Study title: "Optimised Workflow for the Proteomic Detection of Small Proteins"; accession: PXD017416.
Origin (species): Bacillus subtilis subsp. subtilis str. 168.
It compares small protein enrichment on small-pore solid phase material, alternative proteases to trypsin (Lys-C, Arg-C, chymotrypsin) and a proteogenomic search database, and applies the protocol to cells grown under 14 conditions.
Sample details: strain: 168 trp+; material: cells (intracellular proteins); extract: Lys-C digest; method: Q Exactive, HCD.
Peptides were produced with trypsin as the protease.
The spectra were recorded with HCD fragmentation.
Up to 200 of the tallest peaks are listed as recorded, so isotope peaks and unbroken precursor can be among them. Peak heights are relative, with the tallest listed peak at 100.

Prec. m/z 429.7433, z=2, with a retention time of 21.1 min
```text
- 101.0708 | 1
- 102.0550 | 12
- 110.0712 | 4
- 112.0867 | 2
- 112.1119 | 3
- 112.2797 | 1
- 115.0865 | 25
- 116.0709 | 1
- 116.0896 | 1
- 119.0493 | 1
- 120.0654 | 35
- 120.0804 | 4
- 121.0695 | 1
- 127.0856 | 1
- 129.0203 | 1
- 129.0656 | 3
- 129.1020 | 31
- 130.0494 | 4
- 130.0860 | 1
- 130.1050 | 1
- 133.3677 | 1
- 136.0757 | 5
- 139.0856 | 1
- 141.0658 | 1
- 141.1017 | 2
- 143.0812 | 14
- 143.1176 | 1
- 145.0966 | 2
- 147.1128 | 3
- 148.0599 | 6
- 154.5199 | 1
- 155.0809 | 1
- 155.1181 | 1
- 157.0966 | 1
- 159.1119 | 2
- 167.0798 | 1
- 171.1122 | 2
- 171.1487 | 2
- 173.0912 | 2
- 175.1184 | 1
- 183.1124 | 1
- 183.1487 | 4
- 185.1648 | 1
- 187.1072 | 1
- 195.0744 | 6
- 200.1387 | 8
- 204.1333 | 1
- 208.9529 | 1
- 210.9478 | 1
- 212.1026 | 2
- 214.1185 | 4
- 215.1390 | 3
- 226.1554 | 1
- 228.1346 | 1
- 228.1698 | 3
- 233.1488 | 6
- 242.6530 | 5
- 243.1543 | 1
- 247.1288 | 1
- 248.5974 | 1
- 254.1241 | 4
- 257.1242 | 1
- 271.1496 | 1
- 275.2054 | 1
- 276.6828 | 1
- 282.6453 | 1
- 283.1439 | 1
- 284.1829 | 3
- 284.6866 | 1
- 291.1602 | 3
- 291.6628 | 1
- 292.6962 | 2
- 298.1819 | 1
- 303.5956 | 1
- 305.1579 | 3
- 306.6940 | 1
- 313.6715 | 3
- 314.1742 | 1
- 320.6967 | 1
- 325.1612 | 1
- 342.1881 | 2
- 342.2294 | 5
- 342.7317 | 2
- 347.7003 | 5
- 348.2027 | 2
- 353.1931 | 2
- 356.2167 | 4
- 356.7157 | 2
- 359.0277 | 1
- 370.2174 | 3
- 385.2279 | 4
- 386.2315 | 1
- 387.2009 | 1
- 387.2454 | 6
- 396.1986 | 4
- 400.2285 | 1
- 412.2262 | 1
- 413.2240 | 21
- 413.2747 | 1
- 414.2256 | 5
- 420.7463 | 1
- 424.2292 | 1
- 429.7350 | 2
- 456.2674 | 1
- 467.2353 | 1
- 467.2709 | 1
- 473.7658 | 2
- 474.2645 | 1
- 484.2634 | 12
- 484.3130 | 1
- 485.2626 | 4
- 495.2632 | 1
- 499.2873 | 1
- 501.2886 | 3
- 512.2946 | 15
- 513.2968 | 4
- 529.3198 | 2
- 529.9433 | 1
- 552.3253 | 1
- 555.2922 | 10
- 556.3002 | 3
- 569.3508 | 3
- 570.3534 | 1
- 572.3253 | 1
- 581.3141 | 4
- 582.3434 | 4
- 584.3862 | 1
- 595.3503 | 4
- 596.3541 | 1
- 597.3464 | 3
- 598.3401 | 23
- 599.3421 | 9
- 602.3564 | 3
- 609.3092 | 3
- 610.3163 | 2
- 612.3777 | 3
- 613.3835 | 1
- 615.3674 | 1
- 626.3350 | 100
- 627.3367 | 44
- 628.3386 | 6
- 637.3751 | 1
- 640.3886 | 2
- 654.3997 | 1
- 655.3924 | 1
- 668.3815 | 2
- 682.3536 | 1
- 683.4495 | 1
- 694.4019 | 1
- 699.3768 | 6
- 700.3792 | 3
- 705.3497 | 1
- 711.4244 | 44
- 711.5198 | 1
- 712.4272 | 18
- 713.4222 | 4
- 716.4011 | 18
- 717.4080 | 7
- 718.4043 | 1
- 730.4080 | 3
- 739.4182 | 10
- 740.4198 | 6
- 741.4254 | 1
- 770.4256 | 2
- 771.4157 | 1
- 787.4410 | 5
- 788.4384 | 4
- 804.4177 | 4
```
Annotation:
102.0550	y1-18
112.0867	immonium R-17
115.0865	a2
116.0896	a2 isotope
120.0654	y1
121.0695	y1 isotope
143.0812	b2
200.1387	internal NI-28
214.1185	internal VN
215.1390	y2-18
228.1346	internal NI
233.1488	y2
243.1543	internal NR-28
257.1242	b3
271.1496	internal NR
305.1579	b6-17^2
313.6715	b6^2
314.1742	b6^2 isotope
342.1881	internal ANR
370.2174	b7^2
385.2279	a4
386.2315	a4 isotope
396.1986	b4-17
413.2240	b4
414.2256	b4 isotope
484.2634	internal NRVN
485.2626	internal NRVN isotope
495.2632	b5-17
512.2946	b5
513.2968	b5 isotope
598.3401	a6
599.3421	a6 isotope
602.3564	y5
609.3092	b6-17
610.3163	b6-17 isotope
626.3350	b6
627.3367	b6 isotope
628.3386	b6 2nd isotope
699.3768	y6-17
700.3792	y6-17 isotope
711.4244	a7
712.4272	a7 isotope
716.4011	y6
717.4080	y6 isotope
739.4182	b7
740.4198	b7 isotope
741.4254	b7 2nd isotope
787.4410	y7
788.4384	y7 isotope
Leading candidate: AANRVNIT (confidence 0.99)
Bond coverage: 7 of 7
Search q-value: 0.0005
Cleavage: one end was not made by the enzyme